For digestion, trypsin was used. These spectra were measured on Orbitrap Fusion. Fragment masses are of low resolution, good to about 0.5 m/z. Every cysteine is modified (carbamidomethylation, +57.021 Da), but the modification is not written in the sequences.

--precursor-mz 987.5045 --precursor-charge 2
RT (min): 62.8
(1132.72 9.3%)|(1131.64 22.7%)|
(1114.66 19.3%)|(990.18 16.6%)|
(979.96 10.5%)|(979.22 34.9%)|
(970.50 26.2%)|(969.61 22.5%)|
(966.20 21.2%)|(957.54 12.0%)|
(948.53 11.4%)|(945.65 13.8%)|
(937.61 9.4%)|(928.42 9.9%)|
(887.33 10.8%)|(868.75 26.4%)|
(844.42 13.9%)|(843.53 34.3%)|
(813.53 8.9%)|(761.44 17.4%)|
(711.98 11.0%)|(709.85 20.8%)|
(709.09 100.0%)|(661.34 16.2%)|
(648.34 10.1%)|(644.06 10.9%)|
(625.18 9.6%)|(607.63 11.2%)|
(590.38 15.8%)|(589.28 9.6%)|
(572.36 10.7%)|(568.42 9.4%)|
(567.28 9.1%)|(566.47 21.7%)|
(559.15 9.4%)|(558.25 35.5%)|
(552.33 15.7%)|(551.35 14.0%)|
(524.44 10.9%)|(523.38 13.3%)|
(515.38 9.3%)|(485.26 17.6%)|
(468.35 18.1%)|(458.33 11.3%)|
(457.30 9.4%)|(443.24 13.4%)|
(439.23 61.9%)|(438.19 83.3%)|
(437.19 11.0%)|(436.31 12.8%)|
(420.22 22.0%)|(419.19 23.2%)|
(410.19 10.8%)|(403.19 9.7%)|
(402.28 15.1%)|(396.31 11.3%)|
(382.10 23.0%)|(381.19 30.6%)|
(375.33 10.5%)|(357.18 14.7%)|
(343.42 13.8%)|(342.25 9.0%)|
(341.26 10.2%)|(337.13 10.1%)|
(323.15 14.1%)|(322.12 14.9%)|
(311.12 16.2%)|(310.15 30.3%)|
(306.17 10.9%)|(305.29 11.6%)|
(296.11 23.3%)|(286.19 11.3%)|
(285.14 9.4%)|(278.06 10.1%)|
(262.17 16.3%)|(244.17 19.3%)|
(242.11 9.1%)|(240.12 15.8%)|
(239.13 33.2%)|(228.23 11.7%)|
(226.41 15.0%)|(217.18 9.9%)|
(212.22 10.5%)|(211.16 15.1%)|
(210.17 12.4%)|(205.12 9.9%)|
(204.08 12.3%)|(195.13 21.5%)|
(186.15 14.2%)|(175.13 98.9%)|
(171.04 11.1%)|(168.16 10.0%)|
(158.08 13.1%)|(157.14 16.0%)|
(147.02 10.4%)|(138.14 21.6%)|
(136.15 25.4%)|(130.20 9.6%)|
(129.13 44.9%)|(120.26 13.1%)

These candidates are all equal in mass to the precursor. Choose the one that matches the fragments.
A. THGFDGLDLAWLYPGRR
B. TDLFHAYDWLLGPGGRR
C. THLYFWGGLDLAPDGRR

A

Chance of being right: 99%
Explained peaks:
immonium Y 136.15
y1-H2O 157.14
y1 175.13
a2 211.16
b2 239.13
b3-H2O 278.06
b3 296.11
b4 443.24
y4 485.26
b5 558.25
b5 M+1 559.15
y9(2+) 566.47
y5 648.34
y12(2+) 709.09
y6 761.44
b8 843.53
b8 M+1 844.42
y9-NH3 1114.66
y9 1131.64
y9 M+1 1132.72